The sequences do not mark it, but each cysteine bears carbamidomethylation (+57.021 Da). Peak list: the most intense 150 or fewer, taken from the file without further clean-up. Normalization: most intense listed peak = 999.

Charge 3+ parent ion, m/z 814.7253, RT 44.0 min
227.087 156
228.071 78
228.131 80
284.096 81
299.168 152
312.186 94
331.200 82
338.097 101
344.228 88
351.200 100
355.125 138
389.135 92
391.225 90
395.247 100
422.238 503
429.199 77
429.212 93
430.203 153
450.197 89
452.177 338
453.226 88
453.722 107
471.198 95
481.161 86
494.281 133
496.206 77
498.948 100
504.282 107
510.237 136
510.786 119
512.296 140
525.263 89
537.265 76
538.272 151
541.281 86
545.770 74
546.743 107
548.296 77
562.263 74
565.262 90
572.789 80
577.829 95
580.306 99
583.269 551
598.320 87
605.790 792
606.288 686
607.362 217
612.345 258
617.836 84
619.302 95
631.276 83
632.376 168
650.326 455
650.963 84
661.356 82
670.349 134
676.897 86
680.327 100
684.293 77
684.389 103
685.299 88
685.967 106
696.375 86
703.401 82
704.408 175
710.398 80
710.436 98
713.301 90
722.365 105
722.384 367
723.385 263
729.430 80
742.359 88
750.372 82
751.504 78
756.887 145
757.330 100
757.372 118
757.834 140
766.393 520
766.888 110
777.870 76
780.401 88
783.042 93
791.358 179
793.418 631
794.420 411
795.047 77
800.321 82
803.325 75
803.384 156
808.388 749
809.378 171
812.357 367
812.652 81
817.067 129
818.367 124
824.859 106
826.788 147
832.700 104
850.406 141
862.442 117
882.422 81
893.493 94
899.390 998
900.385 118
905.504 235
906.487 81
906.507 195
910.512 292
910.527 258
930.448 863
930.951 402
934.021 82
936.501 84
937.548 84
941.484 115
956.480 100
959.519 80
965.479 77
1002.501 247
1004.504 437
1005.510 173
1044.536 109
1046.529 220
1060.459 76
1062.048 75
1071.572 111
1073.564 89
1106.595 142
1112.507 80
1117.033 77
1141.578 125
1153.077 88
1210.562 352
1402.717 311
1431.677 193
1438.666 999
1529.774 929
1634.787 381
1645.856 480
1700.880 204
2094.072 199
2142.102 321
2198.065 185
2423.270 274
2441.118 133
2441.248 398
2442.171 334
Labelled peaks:
y13: 1438.666
y8: 899.390
y18²⁺: 930.448
y11²⁺: 605.790
b8: 808.388
y11²⁺ M+1: 606.288
b5: 583.269
int. PGAPV: 422.238
b10: 1004.504
y18²⁺ M+1: 930.951
y15: 1634.787
y7: 812.357
y11: 1210.562
b4-H2O: 452.177
p: 2442.171
b8-NH3: 791.358
b10 M+1: 1005.510
y15-NH3²⁺: 809.378
b3-H2O: 355.125
b6: 680.327
b5-H2O: 565.262
y8²⁺: 450.197
y5: 684.293
Peptide call: ENEPLPGAPVPMPTISGACFAMR, probability 0.90
PTMs: only the fixed ones
Molecular formula: C106H168N28O32S3
Theoretical neutral mass: 2441.1542 Da
Mass error: -0.0 ppm
Explained intensity: 35%
Bonds covered: 8 of 22
Source protein: Rhamnosyl transferase (CCNA_00497, A0A0H3C6Z5)
Location: 180-202
Taxon: Caulobacter vibrioides

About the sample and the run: This sample is of Caulobacter vibrioides NA1000 origin. Protein cleavage by trypsin. The experiment used timsTOF Pro as its mass spectrometer.